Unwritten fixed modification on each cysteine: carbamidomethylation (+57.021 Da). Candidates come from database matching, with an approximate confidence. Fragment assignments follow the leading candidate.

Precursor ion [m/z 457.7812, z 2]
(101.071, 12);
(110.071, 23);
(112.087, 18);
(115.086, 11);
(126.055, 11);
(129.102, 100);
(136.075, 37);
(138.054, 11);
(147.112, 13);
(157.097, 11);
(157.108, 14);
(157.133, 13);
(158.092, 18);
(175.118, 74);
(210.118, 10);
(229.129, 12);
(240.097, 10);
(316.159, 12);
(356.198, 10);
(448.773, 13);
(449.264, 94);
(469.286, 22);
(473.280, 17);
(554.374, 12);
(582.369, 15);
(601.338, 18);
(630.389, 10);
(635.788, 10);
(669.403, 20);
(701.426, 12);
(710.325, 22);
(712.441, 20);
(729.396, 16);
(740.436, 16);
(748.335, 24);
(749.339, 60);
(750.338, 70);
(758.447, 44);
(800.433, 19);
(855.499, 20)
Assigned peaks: 449.264 parent-NH3++, 175.118 y1, 758.447 y8, 469.286 b5, 712.441 a8, 669.403 b7, 158.092 y1-NH3, 112.087 imm. R-NH3, 740.436 b8, 582.369 b6, 157.108 y1-H2O, 448.773 parent-H2O++, 316.159 y3-NH3, 554.374 a6, 229.129 y2-NH3, 701.426 y7, 630.389 y6, 356.198 b4
Candidate sequences:
* RGAAIISAR - 99%
Molecular formula: C38H71N15O11
Mass error: +2.3 ppm
Share of listed intensity explained: 45%
Backbone bonds with an ion: 8 of 8
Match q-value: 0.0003

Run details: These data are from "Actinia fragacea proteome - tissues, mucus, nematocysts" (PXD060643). The sample was taken from Actinia fragacea. Conditions of this sample: extract: SDT buffer protein extract, trypsin digest. Digestion enzyme: trypsin. Data acquired on Q Exactive HF.